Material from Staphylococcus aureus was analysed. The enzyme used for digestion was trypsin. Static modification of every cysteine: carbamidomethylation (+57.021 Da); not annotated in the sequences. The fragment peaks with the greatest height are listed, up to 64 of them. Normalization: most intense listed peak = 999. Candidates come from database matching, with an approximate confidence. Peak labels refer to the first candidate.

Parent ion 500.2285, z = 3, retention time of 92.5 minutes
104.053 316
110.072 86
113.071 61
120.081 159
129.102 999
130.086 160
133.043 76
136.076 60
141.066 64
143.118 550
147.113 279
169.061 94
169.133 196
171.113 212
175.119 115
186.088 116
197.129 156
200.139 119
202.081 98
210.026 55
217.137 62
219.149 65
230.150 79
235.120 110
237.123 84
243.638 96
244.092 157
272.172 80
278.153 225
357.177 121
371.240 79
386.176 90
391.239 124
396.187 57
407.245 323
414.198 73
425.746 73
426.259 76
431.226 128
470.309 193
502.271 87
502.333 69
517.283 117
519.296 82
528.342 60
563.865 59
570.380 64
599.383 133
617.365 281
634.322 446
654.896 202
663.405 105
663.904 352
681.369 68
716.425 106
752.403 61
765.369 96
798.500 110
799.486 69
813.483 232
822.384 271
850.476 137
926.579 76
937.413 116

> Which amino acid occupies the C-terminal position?
Lysine, symbol K.

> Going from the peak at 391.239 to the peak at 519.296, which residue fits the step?
With a residue mass of 128.059, glutamine (Q) matches the gap of 128.057.

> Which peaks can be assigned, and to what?
mz,ion
147.113,y1
278.153,y2
391.239,y3
519.296,y4
634.322,y5
765.369,y6
822.384,y7
937.413,y8
230.150,b2
431.226,b4
129.102,y1-H2O
130.086,y1-NH3
502.271,y4-NH3
414.198,b4-NH3
357.177,internal DQL
104.053,Imm-M

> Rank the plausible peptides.
TKSNMDGMDQLMK
Assignment confidence: 99%

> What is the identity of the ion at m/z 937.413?
The ion y8 gives the peak at m/z 937.413; it corresponds to the last 8 residues (DGMDQLMK), charge 1+.

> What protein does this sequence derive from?
Phosphopentomutase (deoB, P63925), residues 256 to 268.

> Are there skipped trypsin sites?
The number of missed sites is 1: after K2.

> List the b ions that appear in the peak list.
b2 and b4.